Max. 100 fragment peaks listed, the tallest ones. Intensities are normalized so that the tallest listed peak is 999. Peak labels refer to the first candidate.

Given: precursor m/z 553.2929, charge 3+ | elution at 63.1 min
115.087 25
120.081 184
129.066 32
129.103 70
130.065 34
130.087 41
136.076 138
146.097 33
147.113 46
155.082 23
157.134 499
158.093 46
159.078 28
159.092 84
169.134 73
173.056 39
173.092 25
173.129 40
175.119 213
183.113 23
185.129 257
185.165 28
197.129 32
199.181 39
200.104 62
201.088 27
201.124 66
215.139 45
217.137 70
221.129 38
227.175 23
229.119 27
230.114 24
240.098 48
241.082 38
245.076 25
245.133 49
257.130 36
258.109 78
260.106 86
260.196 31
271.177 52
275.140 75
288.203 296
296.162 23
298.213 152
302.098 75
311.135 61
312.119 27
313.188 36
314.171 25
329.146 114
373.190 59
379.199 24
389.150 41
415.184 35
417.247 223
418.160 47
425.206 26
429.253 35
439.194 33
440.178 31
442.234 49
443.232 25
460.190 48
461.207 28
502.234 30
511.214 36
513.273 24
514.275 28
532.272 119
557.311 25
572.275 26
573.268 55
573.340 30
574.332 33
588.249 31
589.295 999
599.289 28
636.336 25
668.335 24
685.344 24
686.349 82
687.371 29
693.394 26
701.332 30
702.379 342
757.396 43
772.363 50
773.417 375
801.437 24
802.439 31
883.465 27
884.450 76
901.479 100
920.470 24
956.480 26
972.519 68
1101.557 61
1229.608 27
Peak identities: 175.119 [y1 +R]; 288.203 [y2 +I]; 417.247 [y3 +E]; 532.272 [y4 +D]; 589.295 [y5 +G]; 702.379 [y6 +L]; 773.417 [y7 +A]; 901.479 [y8 +Q]; 972.519 [y9 +A]; 1101.557 [y10 +E]; 1229.608 [y11 +Q]; 185.129 [b2 +AI]; 298.213 [b3 +L]; 429.253 [b4 +M]; 557.311 [b5 +Q]; 686.349 [b6 +E]; 757.396 [b7 +A]; 956.480 [b9 +QA]; 158.093 [y1-NH3]; 271.177 [y2-NH3]; 572.275 [y5-NH3]; 685.344 [y6-NH3]; 883.465 [y8-H2O]; 884.450 [y8-NH3]; 442.234 [y8-H2O^2]; 668.335 [b6-H2O]; 157.134 [a2]; 173.056 [int. GD]; 173.092 [int. EA-CO]; 199.181 [int. IL-CO]; 200.104 [int. AQ]; 201.088 [int. EA]; 217.137 [int. LM-CO]; 227.175 [int. IL]; 230.114 [int. QE-CO]; 240.098 [int. QE-H2O]; 245.076 [int. DE]; 245.133 [int. LM]; 258.109 [int. QE]; 260.106 [int. MQ]; 302.098 [int. GDE]; 311.135 [int. QEA-H2O]; 313.188 [int. QAL]; 329.146 [int. QEA]; 373.190 [int. LMQ]; 389.150 [int. MQE]; 415.184 [int. LGDE]; 460.190 [int. MQEA]; 502.234 [int. LMQE]
Rank 1: AILMQEAQALGDEIR, probability 99%
PTMs: none
Elemental formula: C70H120N20O24S
Calculated mass: 1656.8505 Da
Precursor error: +3.8 ppm
Cleavages seen: 13 of 14
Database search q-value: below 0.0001
Precursor neutral mass: 1656.857 Da

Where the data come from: Enzyme used for proteolysis: trypsin. Peptides were fragmented with HCD.